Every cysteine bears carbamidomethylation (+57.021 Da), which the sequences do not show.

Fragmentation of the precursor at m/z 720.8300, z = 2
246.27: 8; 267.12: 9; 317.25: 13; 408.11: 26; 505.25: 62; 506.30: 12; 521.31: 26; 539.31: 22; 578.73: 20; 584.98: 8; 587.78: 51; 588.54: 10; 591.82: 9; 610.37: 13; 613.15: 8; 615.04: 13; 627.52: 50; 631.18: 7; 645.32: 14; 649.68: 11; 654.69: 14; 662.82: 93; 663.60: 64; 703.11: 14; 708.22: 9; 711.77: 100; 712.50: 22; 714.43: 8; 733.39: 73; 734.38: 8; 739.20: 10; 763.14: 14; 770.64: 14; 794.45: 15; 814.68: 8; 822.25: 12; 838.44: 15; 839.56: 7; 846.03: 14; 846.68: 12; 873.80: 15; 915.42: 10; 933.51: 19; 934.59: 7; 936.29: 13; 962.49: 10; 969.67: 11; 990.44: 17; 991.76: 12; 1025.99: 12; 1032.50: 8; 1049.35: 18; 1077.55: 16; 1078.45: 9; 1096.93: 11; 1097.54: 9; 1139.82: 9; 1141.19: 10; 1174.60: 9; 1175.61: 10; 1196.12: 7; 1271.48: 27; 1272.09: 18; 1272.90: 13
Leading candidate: VS(ph)PSGSILDGMAAR - near certain, 98%
PTMs: phosphorylation on S2
Elemental formula: C56H98N17O23PS
Backbone bonds with an ion: 8 of 13
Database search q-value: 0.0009
Stretches of unproven order: V1-S2, S6-I7, L8-D9, G10-M11, A13-R14
Peaks accounted for: 246.27 y2, 317.25 y3, 505.25 y5, 733.39 y7, 933.51 y9, 990.44 y10, 1077.55 y11, 539.31 y11²⁺, 1174.60 y12, 587.78 y12²⁺, 267.12 b2, 708.22 b7, 936.29 b9, 610.37 b7-H3PO4, 838.44 b9-H3PO4, 1097.54 b12-H3PO4, 711.77 precursor-H2O²⁺, 506.30 y5 isotope, 734.38 y7 isotope, 839.56 b9-H3PO4 isotope, 934.59 y9 isotope, 1078.45 y11 isotope

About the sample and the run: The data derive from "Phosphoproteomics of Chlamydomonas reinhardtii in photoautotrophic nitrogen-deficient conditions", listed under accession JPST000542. Sample conditions: organism: Chlamydomonas reinhardtii; material: cells; genotype: wild type; medium: photoautotrophic, nitrogen-deficient, air with 5% CO2. Protease for the digest: trypsin. Which instrument? LTQ Orbitrap. Fragment m/z values are accurate only to about 0.5.